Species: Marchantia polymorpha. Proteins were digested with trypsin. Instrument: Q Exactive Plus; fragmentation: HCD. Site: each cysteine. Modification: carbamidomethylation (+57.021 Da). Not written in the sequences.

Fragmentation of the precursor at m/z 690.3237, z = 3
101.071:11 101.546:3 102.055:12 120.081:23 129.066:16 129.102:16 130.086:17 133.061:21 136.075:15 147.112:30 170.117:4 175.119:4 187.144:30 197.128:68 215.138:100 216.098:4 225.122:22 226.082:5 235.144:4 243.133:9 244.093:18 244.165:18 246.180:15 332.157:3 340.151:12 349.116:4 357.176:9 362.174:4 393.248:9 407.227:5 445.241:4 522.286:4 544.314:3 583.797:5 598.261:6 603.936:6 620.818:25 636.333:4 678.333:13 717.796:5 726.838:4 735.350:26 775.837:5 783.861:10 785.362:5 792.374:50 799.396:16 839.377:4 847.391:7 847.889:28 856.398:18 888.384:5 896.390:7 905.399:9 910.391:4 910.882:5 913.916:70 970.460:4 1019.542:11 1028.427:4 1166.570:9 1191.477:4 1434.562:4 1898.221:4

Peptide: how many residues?
17 amino acid residues.

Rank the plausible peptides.
#1 EIDQNNDGRIDYNEFVK (99%)

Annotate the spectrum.
147.112 -> y1 | 246.180 -> y2 | 393.248 -> y3 | 197.128 -> y3^2 | 522.286 -> y4 | 636.333 -> y5 | 799.396 -> y6 | 620.818 -> y10^2 | 678.333 -> y11^2 | 735.350 -> y12^2 | 792.374 -> y13^2 | 856.398 -> y14^2 | 913.916 -> y15^2 | 970.460 -> y16^2 | 243.133 -> b2 | 129.102 -> y1-18 | 130.086 -> y1-17 | 1166.570 -> y9-17 | 583.797 -> y9-17^2 | 726.838 -> y12-17^2 | 783.861 -> y13-17^2 | 847.391 -> y14-18^2 | 847.889 -> y14-17^2 | 905.399 -> y15-17^2 | 225.122 -> b2-18 | 340.151 -> b3-18 | 102.055 -> a1 | 215.138 -> a2 | 216.098 -> int DQ-28 | 244.093 -> int DQ | 357.176 -> int IDQ | 101.071 -> imm Q | 120.081 -> imm F | 136.075 -> imm Y

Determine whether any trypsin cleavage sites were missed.
1 skipped, after R9.

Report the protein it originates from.
non-specific serine/threonine protein kinase (AXG93_725s1170, A0A176WDV6), residues 451 to 467.

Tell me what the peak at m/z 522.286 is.
Ion y4 is the peak at m/z 522.286: the last 4 residues (EFVK), charge 1+.

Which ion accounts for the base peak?
At m/z 215.138: a2, corresponding to the first 2 residues (EI), charge 1+, minus CO.